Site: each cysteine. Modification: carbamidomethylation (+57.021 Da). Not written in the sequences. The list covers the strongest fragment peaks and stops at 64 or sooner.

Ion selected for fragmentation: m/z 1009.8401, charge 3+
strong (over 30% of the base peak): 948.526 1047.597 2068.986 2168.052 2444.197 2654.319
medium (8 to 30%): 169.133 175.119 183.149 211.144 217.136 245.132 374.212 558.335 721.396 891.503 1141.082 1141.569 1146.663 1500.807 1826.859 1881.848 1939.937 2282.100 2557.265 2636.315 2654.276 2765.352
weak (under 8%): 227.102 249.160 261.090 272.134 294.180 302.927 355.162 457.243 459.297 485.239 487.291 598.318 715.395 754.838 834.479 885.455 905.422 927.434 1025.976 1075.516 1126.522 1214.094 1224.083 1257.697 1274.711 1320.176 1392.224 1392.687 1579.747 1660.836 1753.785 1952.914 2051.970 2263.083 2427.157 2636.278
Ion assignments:
| m/z | ion |
|---|---|
| 175.119 | y1+ |
| 183.149 | internal-PI-CO |
| 211.144 | internal-PI |
| 217.136 | a2+ |
| 227.102 | internal-EP |
| 245.132 | b2+ |
| 261.090 | internal-ME |
| 272.134 | y2-NH3+ |
| 355.162 | internal-PEQ |
| 487.291 | internal-PIYL |
| 558.335 | y5+ |
| 721.396 | y6+ |
| 834.479 | y7+ |
| 885.455 | y23+++ |
| 891.503 | y8+ |
| 948.526 | y9+ |
| 1025.976 | y18-H2O++ |
| 1047.597 | y10+ |
| 1075.516 | y19-H2O++ |
| 1126.522 | b9+ |
| 1141.082 | y20++ |
| 1146.663 | y11+ |
| 1214.094 | y21-NH3++ |
| 1257.697 | y12-NH3+ |
| 1274.711 | y12+ |
| 1500.807 | y14+ |
| 1660.836 | y15+ |
| 1753.785 | b14+ |
| 1881.848 | b15+ |
| 2051.970 | y18-NH3+ |
| 2068.986 | y18+ |
| 2168.052 | y19+ |
| 2427.157 | y21-NH3+ |
| 2444.197 | y21+ |
| 2557.265 | y22+ |
| 2636.315 | y23-H2O+ |
| 2654.319 | y23+ |
| 2765.352 | y24-H2O+ |
Suggested sequence: LMEPIYLVEIQCPEQVVGGIYGVLNR with a potassium ion in place of a proton (+37.956 Da); the site is not settled
Match confidence: 90%

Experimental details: Species sampled: Cricetulus griseus. The study asks why mutant Chinese hamster ovary cells (CHO-MG) take up less polyamine and resist the polyamine synthesis inhibitor MGBG. Label-free membrane proteomics compared four biological replicates each of wild-type CHO and CHO-MG cells, alongside genome sequencing and knockdown or complementation of ATP13A3. Sample details: strain: CHO cells; material: cells; extract: membrane fraction. Proteolysis: trypsin. Analysis was carried out on Q Exactive HF. Multiply charged fragments may be listed at their singly charged m/z, since the data were charge-deconvoluted.